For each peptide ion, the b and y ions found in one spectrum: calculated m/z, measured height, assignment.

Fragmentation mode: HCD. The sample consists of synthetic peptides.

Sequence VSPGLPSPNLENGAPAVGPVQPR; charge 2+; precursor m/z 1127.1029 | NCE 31
175.119:7 [y1],
272.172:22 [y2],
341.182:13 [b4],
400.230:12 [y3],
454.266:14 [b5],
596.352:13 [y5],
653.373:57 [y6],
752.441:9 [y7],
808.431:24 [y16++],
823.478:5 [y8],
900.474:48 [y18++],
920.531:100 [y9],
957.016:10 [y19++],
991.568:12 [y10],
1034.053:66 [y21++],
1048.590:25 [y11],
1077.569:4 [y22++],
1162.633:32 [y12],
1291.675:29 [y13],
1333.675:4 [b14],
1404.759:10 [y14],
1518.802:4 [y15],
1615.855:32 [y16],
1702.887:8 [y17],
1799.940:53 [y18]

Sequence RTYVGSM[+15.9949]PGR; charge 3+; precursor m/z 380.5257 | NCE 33
165.100:8 [y3++],
175.119:31 [y1],
232.140:11 [y2],
238.618:1 [y4++],
258.156:10 [b2],
329.193:100 [y3],
421.219:65 [b3],
476.229:6 [y4],
520.288:14 [b4],
563.261:3 [y5],
577.309:28 [b5],
620.282:7 [y6],
664.341:15 [b6]

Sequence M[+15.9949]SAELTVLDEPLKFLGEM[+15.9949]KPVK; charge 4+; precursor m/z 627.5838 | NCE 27
147.113:9 [y1],
235.075:19 [b2],
306.112:7 [b3],
309.686:4 [y5++],
343.234:7 [y3],
402.718:4 [y7++],
435.154:11 [b4],
468.276:18 [y12+++],
548.238:12 [b5],
549.632:8 [y14+++],
587.327:31 [y15+++],
596.842:6 [y10++],
618.364:6 [y5],
620.350:18 [y16+++],
649.286:18 [b6],
654.032:16 [y17+++],
691.727:6 [y18+++],
701.910:65 [y12++],
722.374:4 [b13++],
734.741:6 [y19+++],
747.407:3 [y6],
748.355:16 [b7],
758.420:8 [y20+++],
766.431:32 [y13++],
787.431:7 [y21+++],
795.908:4 [b14++],
804.428:15 [y7],
823.945:100 [y14++],
880.487:88 [y15++],
917.512:7 [y8],
930.021:23 [y16++],
980.545:13 [y17++],
1037.087:4 [y18++],
1064.581:10 [y9]

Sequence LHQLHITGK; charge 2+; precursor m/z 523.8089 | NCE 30
147.113:23 [y1],
204.134:20 [y2],
251.150:87 [b2],
305.182:30 [y3],
379.209:29 [b3],
418.266:10 [y4],
422.245:2 [b7++],
450.756:2 [b8++],
467.267:100 [y8++],
492.293:15 [b4],
555.325:17 [y5],
629.352:17 [b5],
668.409:25 [y6],
742.436:12 [b6],
796.468:71 [y7],
843.484:2 [b7],
933.526:3 [y8]

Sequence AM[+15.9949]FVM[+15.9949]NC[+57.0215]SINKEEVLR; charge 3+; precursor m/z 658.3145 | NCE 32
175.119:27 [y1],
219.080:80 [b2],
288.203:12 [y2],
366.148:33 [b3],
387.229:4 [y6++],
387.271:16 [y3],
444.251:8 [y7++],
465.217:5 [b4],
500.793:3 [y8++],
516.314:27 [y4],
544.309:9 [y9++],
612.252:3 [b5],
624.324:20 [y10++],
645.357:43 [y5],
681.346:43 [y11++],
726.295:2 [b6],
754.863:96 [y12++],
773.452:25 [y6],
804.398:52 [y13++],
877.932:100 [y14++],
887.495:57 [y7],
951.450:1 [y15++],
1000.579:16 [y8],
1087.611:28 [y9],
1247.641:14 [y10],
1361.684:16 [y11],
1508.720:3 [y12]

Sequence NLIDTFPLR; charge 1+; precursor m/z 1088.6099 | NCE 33
175.119:16 [y1],
228.134:8 [b2],
341.218:8 [b3],
385.256:14 [y3],
456.245:4 [b4],
532.324:9 [y4],
557.293:7 [b5],
633.372:100 [y5],
704.361:3 [b6],
748.399:5 [y6],
974.567:2 [y8]

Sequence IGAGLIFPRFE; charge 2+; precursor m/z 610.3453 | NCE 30
148.060:5 [y1],
171.113:34 [b2],
242.150:19 [b3],
295.129:1 [y2],
299.171:53 [b4],
412.255:34 [b5],
451.230:4 [y3],
525.340:6 [b6],
548.283:57 [y4],
672.408:1 [b7],
695.351:100 [y5],
808.435:99 [y6],
921.519:14 [y7],
978.541:30 [y8],
1049.578:12 [y9],
1106.599:33 [y10]

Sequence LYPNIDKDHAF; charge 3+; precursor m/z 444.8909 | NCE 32
166.086:63 [y1],
237.123:31 [y2],
277.155:18 [b2],
309.156:2 [y5++],
374.182:32 [y3],
423.211:4 [y7++],
480.233:18 [y8++],
489.209:13 [y4],
528.759:100 [y9++],
610.291:15 [y10++],
617.304:19 [y5],
732.331:56 [y6],
845.415:49 [y7],
959.458:57 [y8]

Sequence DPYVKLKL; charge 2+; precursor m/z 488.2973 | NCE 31
132.102:13 [y1],
213.087:22 [b2],
260.197:21 [y2],
373.281:11 [y3],
376.150:25 [b3],
382.257:10 [y6++],
422.750:6 [b7++],
430.784:100 [y7++],
475.219:9 [b4],
501.376:32 [y4],
600.444:38 [y5],
603.314:1 [b5],
716.398:10 [b6],
763.508:41 [y6],
844.493:2 [b7],
860.560:4 [y7]

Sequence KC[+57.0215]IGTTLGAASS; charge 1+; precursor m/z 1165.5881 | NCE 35
193.082:15 [y2],
289.133:51 [b2],
402.217:71 [b3],
459.238:40 [b4],
505.262:19 [y6],
560.286:68 [b5],
661.334:79 [b6],
774.418:100 [b7],
831.439:41 [b8],
877.463:17 [y10],
902.476:87 [b9],
973.514:85 [b10],
1060.546:61 [b11]

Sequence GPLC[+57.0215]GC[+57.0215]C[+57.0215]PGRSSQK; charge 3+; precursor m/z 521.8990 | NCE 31
147.113:5 [y1],
155.081:38 [b2],
268.166:8 [b3],
380.209:2 [y7++],
428.196:3 [b4],
449.235:1 [y4],
460.224:4 [y8++],
540.240:5 [y9++],
568.750:41 [y10++],
648.766:100 [y11++],
705.308:51 [y12++],
759.411:15 [y7],
919.441:5 [y8],
1136.494:5 [y10]

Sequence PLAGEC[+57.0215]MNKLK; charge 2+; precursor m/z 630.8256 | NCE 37
147.113:28 [y1],
211.144:100 [b2],
260.197:19 [y2],
282.181:27 [b3],
339.203:7 [b4],
388.292:17 [y3],
397.207:4 [y6++],
468.245:7 [b5],
490.239:8 [y8++],
502.335:17 [y4],
525.757:11 [y9++],
582.299:3 [y10++],
628.276:7 [b6],
633.375:11 [y5],
759.316:5 [b7],
793.406:19 [y6],
873.359:3 [b8],
922.448:6 [y7],
979.470:32 [y8],
1001.454:5 [b9],
1050.507:62 [y9],
1163.591:21 [y10]